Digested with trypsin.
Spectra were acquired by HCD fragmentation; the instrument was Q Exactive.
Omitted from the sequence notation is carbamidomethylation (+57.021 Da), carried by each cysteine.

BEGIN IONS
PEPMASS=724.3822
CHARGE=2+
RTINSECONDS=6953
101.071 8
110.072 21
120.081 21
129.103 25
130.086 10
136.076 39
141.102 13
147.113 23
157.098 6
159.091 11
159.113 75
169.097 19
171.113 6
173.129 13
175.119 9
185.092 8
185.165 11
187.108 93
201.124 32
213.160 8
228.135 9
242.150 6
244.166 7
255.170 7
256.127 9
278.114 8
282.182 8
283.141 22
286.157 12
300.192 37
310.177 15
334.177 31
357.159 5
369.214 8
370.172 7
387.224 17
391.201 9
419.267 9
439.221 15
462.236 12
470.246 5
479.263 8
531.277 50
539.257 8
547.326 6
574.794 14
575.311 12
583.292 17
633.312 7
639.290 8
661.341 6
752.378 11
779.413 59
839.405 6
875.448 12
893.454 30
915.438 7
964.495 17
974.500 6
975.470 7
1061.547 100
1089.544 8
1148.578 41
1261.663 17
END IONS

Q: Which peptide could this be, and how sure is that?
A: SVLSPANPVCIYK (firm, 99%)

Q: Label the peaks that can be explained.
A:
- 129.103: y(1)-H2O
- 130.086: y(1)-NH3
- 136.076: Imm-Y
- 147.113: y(1)
- 157.098: internal-SP-CO
- 159.113: a(2)
- 169.097: b(2)-H2O
- 173.129: internal-LS-CO
- 185.092: internal-SP
- 185.165: internal-VL-CO
- 187.108: b(2)
- 201.124: internal-LS
- 213.160: internal-VL
- 282.182: b(3)-H2O
- 283.141: internal-PAN
- 300.192: b(3)
- 310.177: y(2)
- 357.159: internal-PVC
- 369.214: b(4)-H2O
- 370.172: internal-SPAN
- 387.224: b(4)
- 470.246: internal-PVCI
- 479.263: internal-PANPV
- 531.277: y(9)^2
- 574.794: y(10)^2
- 583.292: y(4)
- 633.312: internal-PVCIY
- 639.290: internal-PANPVC
- 779.413: y(6)
- 893.454: y(7)
- 964.495: y(8)
- 1061.547: y(9)
- 1148.578: y(10)
- 1261.663: y(11)

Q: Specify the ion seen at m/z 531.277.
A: At m/z 531.277 the ion is y(9)^2, which denotes the last 9 residues (PANPVCIYK), charge 2+.

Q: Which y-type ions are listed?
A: y1, y2, y4, y6, y7, y8, y9, y10 and y11.

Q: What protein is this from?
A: Nuclear cap-binding protein subunit 1 (NCBP1, Q5ZJZ6, Gallus gallus), residues 476 to 488.

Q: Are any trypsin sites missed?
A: Zero missed sites.